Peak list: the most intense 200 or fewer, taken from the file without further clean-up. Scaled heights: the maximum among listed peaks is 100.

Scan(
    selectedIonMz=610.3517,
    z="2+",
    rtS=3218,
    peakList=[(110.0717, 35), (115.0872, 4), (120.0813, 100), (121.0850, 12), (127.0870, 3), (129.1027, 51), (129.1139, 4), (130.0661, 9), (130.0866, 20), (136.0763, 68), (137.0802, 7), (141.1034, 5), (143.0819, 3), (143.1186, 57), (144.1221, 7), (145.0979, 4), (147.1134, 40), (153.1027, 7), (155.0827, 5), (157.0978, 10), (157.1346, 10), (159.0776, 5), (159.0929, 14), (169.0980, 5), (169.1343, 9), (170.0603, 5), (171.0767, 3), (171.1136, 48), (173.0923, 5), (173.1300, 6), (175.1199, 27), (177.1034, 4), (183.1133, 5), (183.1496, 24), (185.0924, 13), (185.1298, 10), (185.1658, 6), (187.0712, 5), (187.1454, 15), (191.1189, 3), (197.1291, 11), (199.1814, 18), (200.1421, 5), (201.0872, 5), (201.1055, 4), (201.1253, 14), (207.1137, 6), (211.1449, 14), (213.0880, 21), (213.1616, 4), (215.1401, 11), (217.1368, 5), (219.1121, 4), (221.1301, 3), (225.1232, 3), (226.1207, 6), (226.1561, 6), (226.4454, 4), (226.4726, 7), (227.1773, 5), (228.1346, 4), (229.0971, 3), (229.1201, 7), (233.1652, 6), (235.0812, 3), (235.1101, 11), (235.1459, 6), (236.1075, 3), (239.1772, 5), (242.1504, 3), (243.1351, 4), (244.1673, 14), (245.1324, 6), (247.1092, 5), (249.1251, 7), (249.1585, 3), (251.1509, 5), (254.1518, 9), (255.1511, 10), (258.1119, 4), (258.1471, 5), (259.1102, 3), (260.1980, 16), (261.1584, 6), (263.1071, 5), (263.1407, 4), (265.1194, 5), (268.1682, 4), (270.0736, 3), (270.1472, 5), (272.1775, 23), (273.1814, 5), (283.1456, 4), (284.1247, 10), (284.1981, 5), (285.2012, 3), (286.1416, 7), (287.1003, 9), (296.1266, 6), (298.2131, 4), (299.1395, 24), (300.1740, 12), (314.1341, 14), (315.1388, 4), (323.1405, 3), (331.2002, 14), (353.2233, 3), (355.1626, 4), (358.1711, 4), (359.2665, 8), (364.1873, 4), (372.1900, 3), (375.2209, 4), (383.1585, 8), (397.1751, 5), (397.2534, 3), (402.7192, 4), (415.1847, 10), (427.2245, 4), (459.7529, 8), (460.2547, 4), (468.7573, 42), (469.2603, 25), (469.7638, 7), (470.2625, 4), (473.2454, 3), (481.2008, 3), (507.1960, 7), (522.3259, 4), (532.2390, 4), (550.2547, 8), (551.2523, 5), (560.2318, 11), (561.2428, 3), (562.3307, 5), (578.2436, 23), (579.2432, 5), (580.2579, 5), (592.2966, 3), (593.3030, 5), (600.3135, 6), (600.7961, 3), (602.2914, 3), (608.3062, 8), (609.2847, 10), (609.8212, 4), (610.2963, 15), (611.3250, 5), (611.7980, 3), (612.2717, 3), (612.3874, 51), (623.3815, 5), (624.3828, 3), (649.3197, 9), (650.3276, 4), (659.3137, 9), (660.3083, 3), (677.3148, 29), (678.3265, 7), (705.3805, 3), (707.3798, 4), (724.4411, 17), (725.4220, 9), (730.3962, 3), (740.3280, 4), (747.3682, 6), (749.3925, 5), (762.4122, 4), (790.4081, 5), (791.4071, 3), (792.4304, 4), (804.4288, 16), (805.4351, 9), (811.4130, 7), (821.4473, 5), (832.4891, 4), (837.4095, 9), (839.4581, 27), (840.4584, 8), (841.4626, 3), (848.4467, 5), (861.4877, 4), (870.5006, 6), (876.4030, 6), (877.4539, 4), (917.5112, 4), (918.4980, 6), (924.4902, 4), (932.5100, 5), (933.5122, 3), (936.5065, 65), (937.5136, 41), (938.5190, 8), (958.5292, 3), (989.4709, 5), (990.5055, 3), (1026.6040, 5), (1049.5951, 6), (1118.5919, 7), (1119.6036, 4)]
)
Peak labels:
y1+: 147.1134
y2+: 260.1980
y3+: 359.2665
y4+: 522.3259
y5+: 623.3815
y7+: 839.4581
y8+: 936.5065
y8++: 468.7573
y9+: 1049.5951
b2+: 171.1136
b3+: 284.1981
y1-H2O+: 129.1027
y1-NH3+: 130.0866
y7-H2O+: 821.4473
y8-H2O+: 918.4980
y8-H2O++: 459.7529
b2-H2O+: 153.1027
a2+: 143.1186
internal PDT-H2O: 296.1266
internal PDT: 314.1341
internal TYV: 364.1873
internal PDTT: 415.1847
internal PDTTYV: 677.3148
imm Y: 136.0763
imm Y 13C: 137.0802
a2+ 13C: 144.1221
internal PDT 13C: 315.1388
y8-H2O++ 13C: 460.2547
y8++ 13C: 469.2603
y8++ 13C2: 469.7638
y8++ 13C3: 470.2625
y5+ 13C: 624.3828
y7+ 13C: 840.4584
y7+ 13C2: 841.4626
y8+ 13C: 937.5136
y8+ 13C2: 938.5190
Call: GLLPDTTYVIK
Estimated confidence: firm, 99%
Competing matches: none in contention
Modifications: none | Precursor mass error: +2.3 ppm | Intensity explained: 35% | Cleavages seen: 8 of 10 | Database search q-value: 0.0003 | Order not shown by the fragments: G1-L2, D5-T6

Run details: Enzymatic digestion was performed using trypsin. MS2 fragmentation method: HCD.